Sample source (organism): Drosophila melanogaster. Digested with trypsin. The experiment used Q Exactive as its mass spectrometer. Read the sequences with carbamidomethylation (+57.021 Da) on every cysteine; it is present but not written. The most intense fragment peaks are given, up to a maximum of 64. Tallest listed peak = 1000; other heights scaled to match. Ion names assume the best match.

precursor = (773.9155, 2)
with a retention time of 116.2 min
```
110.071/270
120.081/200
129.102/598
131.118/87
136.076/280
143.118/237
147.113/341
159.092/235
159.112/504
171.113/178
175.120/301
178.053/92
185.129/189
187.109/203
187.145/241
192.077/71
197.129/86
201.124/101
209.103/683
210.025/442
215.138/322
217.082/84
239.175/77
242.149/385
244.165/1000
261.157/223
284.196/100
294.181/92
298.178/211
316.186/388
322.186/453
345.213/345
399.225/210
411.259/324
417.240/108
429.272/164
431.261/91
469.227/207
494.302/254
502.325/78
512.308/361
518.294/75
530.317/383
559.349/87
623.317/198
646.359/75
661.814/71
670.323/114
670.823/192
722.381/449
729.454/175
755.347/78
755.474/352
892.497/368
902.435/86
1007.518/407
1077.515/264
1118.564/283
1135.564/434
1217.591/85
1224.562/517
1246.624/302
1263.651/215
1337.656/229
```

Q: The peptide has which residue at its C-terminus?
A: K = lysine.

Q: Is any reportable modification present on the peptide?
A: Negative.

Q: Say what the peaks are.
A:
| m/z | ion |
|---|---|
| 147.113 | y1 |
| 261.157 | y2 |
| 431.261 | y4 |
| 518.294 | y5 |
| 722.381 | y7 |
| 892.497 | y9 |
| 1007.518 | y10 |
| 1135.564 | y11 |
| 1263.651 | y12 |
| 171.113 | b2 |
| 284.196 | b3 |
| 129.102 | y1-H2O |
| 1118.564 | y11-NH3 |
| 1246.624 | y12-NH3 |
| 623.317 | y12-H2O^2 |
| 143.118 | a2 |
| 120.081 | Imm-F |

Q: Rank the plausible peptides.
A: GIIQQDGLGFSGLNK
Assignment confidence: secure